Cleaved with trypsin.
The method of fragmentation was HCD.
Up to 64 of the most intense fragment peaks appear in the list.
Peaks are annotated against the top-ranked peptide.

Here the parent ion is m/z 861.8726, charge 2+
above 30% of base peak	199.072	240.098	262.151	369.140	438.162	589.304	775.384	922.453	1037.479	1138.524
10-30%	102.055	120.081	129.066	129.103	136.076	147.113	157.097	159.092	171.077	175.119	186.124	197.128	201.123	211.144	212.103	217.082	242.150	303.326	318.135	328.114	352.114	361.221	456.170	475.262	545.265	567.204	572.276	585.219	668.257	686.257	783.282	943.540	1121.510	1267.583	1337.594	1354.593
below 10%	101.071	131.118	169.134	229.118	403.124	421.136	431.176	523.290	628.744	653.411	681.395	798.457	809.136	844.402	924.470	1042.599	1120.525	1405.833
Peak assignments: 101.071 = immonium Q, 102.055 = immonium E, 120.081 = immonium F, 159.092 = immonium W, 175.119 = y1, 199.072 = int ES-H2O, 212.103 = a2, 217.082 = int ES, 240.098 = b2, 262.151 = y2, 352.114 = b3-NH3, 361.221 = y3, 369.140 = b3, 438.162 = b4-H2O, 456.170 = b4, 475.262 = y4, 567.204 = b5-H2O, 572.276 = y5-NH3, 585.219 = b5, 589.304 = y5, 668.257 = b6-H2O, 686.257 = b6, 775.384 = y6, 783.282 = b7-H2O, 922.453 = y7, 1037.479 = y8, 1120.525 = y9-H2O, 1121.510 = y9-NH3, 1138.524 = y9, 1354.593 = y11
Best match: [Gln->pyro-Glu]-QQESETDFWNNVSR [99%]
Formula: C73H103N21O28 | Monoisotopic mass: 1721.7281 Da | Error: +1.5 ppm | Backbone bonds with an ion: 12 of 13 | Observed mass: 1721.731 Da